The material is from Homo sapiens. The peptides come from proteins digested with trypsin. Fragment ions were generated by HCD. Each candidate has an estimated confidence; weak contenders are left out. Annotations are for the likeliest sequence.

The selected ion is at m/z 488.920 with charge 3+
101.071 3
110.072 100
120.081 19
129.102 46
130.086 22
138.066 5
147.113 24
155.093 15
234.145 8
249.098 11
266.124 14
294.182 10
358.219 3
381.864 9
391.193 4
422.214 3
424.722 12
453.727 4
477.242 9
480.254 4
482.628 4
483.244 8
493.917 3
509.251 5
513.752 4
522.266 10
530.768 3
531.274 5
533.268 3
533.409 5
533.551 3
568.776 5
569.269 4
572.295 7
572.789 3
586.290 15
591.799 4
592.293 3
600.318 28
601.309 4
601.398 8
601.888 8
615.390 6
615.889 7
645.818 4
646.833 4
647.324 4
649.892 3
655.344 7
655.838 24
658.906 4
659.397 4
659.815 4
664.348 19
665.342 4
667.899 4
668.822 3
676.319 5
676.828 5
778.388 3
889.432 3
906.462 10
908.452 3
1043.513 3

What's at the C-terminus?
Lysine, symbol K.

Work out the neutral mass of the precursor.
The expression (m/z − 1.00728) × 3 evaluates to 1463.738 Da.

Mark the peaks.
147.113 = y1 +K; 294.182 = y2 +F; 600.318 = y10^2; 664.348 = y11^2 +Q; 266.124 = b2 +HQ; 422.214 = b4 +GV; 1043.513 = b9; 522.266 = b9^2; 586.290 = b10^2 +Q; 659.815 = b11^2 +F; 129.102 = y1-H2O; 130.086 = y1-NH3; 533.268 = y4-NH3; 591.799 = y10-NH3^2; 655.344 = y11-H2O^2; 655.838 = y11-NH3^2; 249.098 = b2-NH3; 513.752 = b9-NH3^2; 483.244 = prec-NH3^3; 101.071 = Imm-Q; 110.072 = Imm-H; 120.081 = Imm-F

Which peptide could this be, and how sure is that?
HQGVHAREQQFK
Estimated probability: 99%
Alternatives: none

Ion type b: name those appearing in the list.
b2, b4, b9, b10 and b11.

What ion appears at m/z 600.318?
At m/z 600.318 the ion is y10^2, which denotes the last 10 residues (GVHAREQQFK), charge 2+.

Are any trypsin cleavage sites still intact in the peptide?
1, C-terminal to R7.

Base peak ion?
The peak at m/z 110.072 belongs to Imm-H, i.e. the immonium ion of histidine.